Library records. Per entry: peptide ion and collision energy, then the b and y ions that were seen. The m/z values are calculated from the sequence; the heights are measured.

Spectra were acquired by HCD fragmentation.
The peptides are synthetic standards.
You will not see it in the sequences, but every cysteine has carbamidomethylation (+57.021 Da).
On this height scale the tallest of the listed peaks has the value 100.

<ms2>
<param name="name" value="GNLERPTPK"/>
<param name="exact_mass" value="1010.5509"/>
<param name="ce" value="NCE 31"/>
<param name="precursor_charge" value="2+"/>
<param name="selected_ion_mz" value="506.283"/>
<masses>147.113 172.072 244.166 285.156 384.704 420.751 433.230 442.266 477.772 570.299 598.367 727.410 768.400 840.494</masses>
<heights>17 54 94 14 4 19 4 5 15 30 26 52 100 49</heights>
<annotation>"y1" "b2" "y2" "b3" "b7^2" "y7^2" "b8^2" "y4" "y8^2" "b5" "y5" "y6" "b7" "y7"</annotation>
</ms2>

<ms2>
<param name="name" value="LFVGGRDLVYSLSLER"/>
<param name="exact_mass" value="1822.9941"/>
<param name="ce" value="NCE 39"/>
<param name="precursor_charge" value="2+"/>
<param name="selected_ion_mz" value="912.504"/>
<masses>175.119 261.160 304.162 417.250 504.278 617.362 630.372 704.394 745.399 782.428 858.483 867.457 957.552 966.525 1079.609 1120.615 1194.636 1207.647 1407.759 1649.890</masses>
<heights>100 71 16 11 17 13 10 19 23 9 14 37 20 20 42 11 28 25 12 10</heights>
<annotation>"y1" "b2" "y2" "b4" "y4" "y5" "b6" "y6" "b7" "y14^2" "b8" "y7" "b9" "y8" "y9" "b10" "y10" "b11" "y12" "b15"</annotation>
</ms2>

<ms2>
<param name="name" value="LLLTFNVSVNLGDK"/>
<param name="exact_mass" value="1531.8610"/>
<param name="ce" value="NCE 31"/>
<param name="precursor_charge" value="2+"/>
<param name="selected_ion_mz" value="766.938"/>
<masses>147.113 227.175 319.161 340.259 432.245 441.307 546.288 645.357 732.389 831.457 945.500 1092.568 1193.616 1306.700</masses>
<heights>13 100 20 10 17 5 33 24 51 25 36 45 54 27</heights>
<annotation>"y1" "b2" "y3" "b3" "y4" "b4" "y5" "y6" "y7" "y8" "y9" "y10" "y11" "y12"</annotation>
</ms2>

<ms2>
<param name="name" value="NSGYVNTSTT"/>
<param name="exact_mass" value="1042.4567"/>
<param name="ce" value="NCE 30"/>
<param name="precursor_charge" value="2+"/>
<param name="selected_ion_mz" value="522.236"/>
<masses>120.066 202.082 221.113 259.104 409.193 422.167 521.235 635.278 736.326 929.421</masses>
<heights>89 100 84 45 4 39 27 16 9 7</heights>
<annotation>"y1" "b2" "y2" "b3" "y4" "b4" "b5" "b6" "b7" "y9"</annotation>
</ms2>

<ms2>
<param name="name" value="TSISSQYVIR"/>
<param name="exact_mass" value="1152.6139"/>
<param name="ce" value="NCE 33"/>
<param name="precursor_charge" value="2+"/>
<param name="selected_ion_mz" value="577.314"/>
<masses>175.119 189.087 288.203 302.171 387.271 389.203 550.335 678.393 765.425 852.457 965.541 1052.573</masses>
<heights>14 20 5 2 5 2 12 5 32 100 25 5</heights>
<annotation>"y1" "b2" "y2" "b3" "y3" "b4" "y4" "y5" "y6" "y7" "y8" "y9"</annotation>
</ms2>

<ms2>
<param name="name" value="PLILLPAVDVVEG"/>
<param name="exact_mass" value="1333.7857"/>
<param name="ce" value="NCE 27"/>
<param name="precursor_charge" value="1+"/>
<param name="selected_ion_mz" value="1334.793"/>
<masses>211.144 324.228 437.312 550.396 718.486 785.404 817.555 898.488 932.582 1031.650 1130.718 1259.761</masses>
<heights>22 53 100 91 22 93 36 17 32 40 28 43</heights>
<annotation>"b2" "b3" "b4" "b5" "b7" "y8" "b8" "y9" "b9" "b10" "b11" "b12"</annotation>
</ms2>

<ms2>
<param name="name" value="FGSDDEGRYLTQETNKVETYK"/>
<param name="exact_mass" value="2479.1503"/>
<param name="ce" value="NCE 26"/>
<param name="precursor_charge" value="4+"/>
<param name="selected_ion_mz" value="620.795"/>
<masses>147.113 205.097 292.129 310.176 411.224 491.764 540.266 610.651 620.314 639.335 653.665 670.838 692.008 730.350 759.361 767.430 778.368 778.689 808.912 881.473 982.520 1111.563</masses>
<heights>4 16 2 1 2 2 2 5 14 3 6 3 8 11 50 15 94 100 1 1 1 1</heights>
<annotation>"y1" "b2" "b3" "y2" "y3" "y8^2" "y4" "y15^3" "y10^2" "y5" "y16^3" "y11^2" "y17^3" "y18^3" "y19^3" "y6" "y20^3" "b20^3" "y13^2" "y7" "y8" "y9"</annotation>
</ms2>

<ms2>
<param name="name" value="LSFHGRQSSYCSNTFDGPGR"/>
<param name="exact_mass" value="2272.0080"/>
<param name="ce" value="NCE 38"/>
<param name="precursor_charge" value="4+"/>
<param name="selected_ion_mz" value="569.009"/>
<masses>165.100 175.119 201.123 232.140 329.193 386.215 413.720 485.251 500.752 501.242 582.283 648.310 662.299 698.373 749.358 762.836 1000.496 1163.559</masses>
<heights>6 14 8 8 13 100 1 1 9 51 9 25 8 2 6 6 2 4</heights>
<annotation>"y3^2" "y1" "b2" "y2" "y3" "y4" "b7^2" "b4" "b9^2" "y5" "b10^2" "y6" "b11^2" "b6" "y7" "b13^2" "b9" "b10"</annotation>
</ms2>